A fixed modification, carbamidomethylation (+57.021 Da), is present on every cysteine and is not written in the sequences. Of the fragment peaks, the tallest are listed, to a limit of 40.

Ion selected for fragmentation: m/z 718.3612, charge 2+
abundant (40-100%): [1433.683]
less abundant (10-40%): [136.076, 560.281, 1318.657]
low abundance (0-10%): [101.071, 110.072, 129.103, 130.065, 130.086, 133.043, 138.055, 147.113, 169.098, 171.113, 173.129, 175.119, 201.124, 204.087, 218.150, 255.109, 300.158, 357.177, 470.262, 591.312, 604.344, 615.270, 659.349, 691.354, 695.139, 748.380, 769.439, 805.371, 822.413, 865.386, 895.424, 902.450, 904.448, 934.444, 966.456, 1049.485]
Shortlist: {"ADIGIAM(ox)GSGTEVAK": "99%"}
Calculated mass: 1434.7024 Da; Mass error: +3.8 ppm; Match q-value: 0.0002; Protein: Probable calcium-transporting ATPase (TBA1, P35315); Organism: Trypanosoma brucei; Stretches of unproven order: A1-I3, G8-V13
Labelled peaks: 966.456 -> y10, 129.103 -> y1-H2O, 357.177 -> b4, 748.380 -> y8, 201.124 -> y2-NH3, 147.113 -> y1, 300.158 -> b3, 895.424 -> y9, 218.150 -> y2, 470.262 -> b5, 130.086 -> y1-NH3

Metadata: Species: Trypanosoma brucei. The peptides result from digestion with trypsin. Acquisition instrument: Q Exactive. Fragment peaks have been charge-reduced to 1+ wherever their charge could be determined.